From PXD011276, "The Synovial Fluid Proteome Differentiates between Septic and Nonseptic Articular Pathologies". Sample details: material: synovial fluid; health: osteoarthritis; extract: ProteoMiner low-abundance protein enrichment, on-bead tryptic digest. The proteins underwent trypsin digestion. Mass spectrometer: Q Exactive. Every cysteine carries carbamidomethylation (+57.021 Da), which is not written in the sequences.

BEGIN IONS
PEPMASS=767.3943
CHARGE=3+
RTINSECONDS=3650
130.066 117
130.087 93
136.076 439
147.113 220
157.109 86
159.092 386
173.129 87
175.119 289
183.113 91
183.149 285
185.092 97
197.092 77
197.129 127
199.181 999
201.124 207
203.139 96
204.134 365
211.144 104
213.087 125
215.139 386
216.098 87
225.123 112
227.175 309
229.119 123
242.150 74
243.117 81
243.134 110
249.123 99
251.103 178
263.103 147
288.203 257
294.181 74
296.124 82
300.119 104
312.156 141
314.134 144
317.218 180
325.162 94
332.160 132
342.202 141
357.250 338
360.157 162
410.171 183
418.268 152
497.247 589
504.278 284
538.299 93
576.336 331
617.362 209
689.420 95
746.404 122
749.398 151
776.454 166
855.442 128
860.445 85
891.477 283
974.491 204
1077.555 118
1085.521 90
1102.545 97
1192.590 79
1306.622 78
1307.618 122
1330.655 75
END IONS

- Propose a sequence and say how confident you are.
  EISPDTTLLDLQNNEISELR
Match confidence: 99%

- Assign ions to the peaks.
  y1-H2O: 157.109
y1: 175.119
a2: 215.139
b2-H2O: 225.123
b2: 243.134
y2: 288.203
int(PDT-H2O): 296.124
int(SPD): 300.119
b3-H2O: 312.156
int(PDT): 314.134
int(LLD): 342.202
y4: 504.278
y5: 617.362
y6: 746.404
y7: 860.445
y8: 974.491
y19-NH3++: 1077.555
y9: 1102.545
y11: 1330.655